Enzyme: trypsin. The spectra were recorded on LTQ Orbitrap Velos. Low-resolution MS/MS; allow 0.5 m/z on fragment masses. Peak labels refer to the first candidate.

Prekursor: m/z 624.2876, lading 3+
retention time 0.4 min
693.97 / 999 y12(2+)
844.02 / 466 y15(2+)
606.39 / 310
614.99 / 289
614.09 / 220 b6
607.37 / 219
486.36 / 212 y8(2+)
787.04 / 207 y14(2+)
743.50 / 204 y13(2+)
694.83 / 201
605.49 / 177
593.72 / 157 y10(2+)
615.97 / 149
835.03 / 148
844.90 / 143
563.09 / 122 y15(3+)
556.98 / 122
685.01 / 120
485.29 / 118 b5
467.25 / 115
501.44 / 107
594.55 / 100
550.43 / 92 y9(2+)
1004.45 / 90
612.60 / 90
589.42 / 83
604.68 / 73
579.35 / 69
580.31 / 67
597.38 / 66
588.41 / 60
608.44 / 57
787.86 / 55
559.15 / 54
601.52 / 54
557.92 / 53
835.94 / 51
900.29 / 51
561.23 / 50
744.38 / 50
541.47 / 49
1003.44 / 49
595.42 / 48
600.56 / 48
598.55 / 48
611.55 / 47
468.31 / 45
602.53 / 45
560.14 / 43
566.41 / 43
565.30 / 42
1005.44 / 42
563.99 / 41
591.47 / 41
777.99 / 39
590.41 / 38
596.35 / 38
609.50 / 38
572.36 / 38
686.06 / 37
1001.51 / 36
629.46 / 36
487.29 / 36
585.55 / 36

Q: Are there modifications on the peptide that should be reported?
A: Yes, this peptide has oxidation on M15.

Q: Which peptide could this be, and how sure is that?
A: ALNSVEASQPHQDAM(+15.99)EK
Match confidence: firm, 99%
Also possible: none in contention

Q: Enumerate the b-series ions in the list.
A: b5 and b6.

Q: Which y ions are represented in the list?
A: y8, y9, y10, y12, y13, y14 and y15.

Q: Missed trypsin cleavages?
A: No, none.

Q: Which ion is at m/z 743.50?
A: Peak m/z 743.50 -> y13(2+): the last 13 residues (VEASQPHQDAMEK), charge 2+.